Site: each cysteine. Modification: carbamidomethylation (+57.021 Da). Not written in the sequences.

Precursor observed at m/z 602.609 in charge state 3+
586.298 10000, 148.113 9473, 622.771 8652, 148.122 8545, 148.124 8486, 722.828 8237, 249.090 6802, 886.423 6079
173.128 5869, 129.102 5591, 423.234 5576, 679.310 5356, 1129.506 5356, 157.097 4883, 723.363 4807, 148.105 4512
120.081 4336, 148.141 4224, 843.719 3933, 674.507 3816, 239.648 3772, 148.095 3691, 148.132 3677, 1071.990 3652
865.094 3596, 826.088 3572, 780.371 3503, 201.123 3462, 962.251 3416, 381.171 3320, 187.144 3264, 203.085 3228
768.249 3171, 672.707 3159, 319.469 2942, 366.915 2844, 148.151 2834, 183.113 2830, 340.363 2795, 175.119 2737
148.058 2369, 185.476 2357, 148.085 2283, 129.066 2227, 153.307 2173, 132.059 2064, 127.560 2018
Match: M[+15.9949]TLSIDNEYHYTFR
Probability: 0.99
Elemental formula: C80H116N20O26S
Calculated mass: 1804.8090 Da
Share of listed intensity explained: 33%
Bonds covered: 10 of 13
Neutral mass: 1804.805 Da
Fragment assignments: 120.081: F immonium; 175.119: y1; 249.090: b2; 423.234: y3; 586.298: y4; 622.771: y9^2; 679.310: y10^2; 722.828: y11^2; 723.363: y5; 886.423: y6; 1129.506: y8

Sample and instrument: Cleaved with trypsin. Instrument used: Q Exactive.